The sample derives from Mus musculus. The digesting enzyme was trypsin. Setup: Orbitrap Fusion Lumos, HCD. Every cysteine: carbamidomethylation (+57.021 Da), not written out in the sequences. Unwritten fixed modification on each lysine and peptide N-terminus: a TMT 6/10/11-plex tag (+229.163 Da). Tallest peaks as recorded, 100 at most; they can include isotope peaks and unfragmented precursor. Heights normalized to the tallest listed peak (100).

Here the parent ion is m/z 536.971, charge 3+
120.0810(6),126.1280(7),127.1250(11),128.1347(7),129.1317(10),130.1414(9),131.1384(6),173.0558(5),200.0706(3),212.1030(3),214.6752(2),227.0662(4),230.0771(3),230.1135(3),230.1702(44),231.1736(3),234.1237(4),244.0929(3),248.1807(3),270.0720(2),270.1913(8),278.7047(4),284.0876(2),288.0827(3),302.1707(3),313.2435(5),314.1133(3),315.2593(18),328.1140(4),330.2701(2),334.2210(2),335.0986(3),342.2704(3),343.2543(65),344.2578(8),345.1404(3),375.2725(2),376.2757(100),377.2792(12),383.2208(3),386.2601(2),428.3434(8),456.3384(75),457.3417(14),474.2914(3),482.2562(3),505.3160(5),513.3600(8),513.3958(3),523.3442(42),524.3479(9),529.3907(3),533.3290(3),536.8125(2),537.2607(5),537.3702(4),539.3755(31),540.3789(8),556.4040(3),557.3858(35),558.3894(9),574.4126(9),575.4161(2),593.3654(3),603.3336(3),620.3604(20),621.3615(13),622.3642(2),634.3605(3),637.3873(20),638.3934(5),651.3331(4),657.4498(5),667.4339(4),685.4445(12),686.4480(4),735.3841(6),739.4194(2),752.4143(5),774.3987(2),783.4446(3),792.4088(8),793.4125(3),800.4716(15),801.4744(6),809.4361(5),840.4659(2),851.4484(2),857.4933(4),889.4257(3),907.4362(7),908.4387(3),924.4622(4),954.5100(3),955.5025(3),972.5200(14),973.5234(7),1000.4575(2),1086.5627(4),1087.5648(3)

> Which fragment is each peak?
376.2757 y1
456.3384 b2
343.2543 b1
230.1702 whole tag
523.3442 y2
557.3858 b3
539.3755 b3-H2O
637.3873 y3
620.3604 y3-NH3
315.2593 a1
800.4716 b5
972.5200 b7
457.3417 b2 13C
621.3615 y3-NH3 13C
685.4445 b4
377.2792 y1 13C
127.1250 reporter ion
129.1317 reporter ion
524.3479 y2 13C
558.3894 b3 13C
130.1414 reporter ion
792.4088 y5-NH3
344.2578 b1 13C
428.3434 a2
540.3789 b3-H2O 13C
128.1347 reporter ion
907.4362 y6-NH3
126.1280 reporter ion
973.5234 b7 13C
131.1384 reporter ion
735.3841 y4-NH3
120.0810 imm. F
801.4744 b5 13C
752.4143 y4
638.3934 y3 13C
809.4361 y5
173.0558 internal-DG
657.4498 a4
857.4933 b6
686.4480 b4 13C
667.4339 b4-H2O
924.4622 y6
1086.5627 b8
345.1404 internal-TQD
529.3907 a3
955.5025 b7-NH3
954.5100 b7-H2O
230.1135 internal-TQ
244.0929 internal-QD
908.4387 y6-NH3 13C
783.4446 b5-NH3
1087.5648 b8 13C
212.1030 internal-TQ-H2O
231.1736 whole tag 13C
288.0827 internal-DGD
793.4125 y5-NH3 13C
230.0771 internal-DN
840.4659 b6-NH3
622.3642 y3-NH3 13C2

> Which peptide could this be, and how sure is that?
IITQDGDNFK [99%]

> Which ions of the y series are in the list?
y1, y2, y3, y4, y5 and y6.

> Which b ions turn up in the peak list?
b1, b2, b3, b4, b5, b6, b7 and b8.

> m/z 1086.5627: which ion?
The ion b8 gives the peak at m/z 1086.5627; it corresponds to the first 8 residues (IITQDGDN), charge 1+.

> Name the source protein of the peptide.
Retinol-binding protein 2 (Rbp2, Q08652), residues 42 to 51.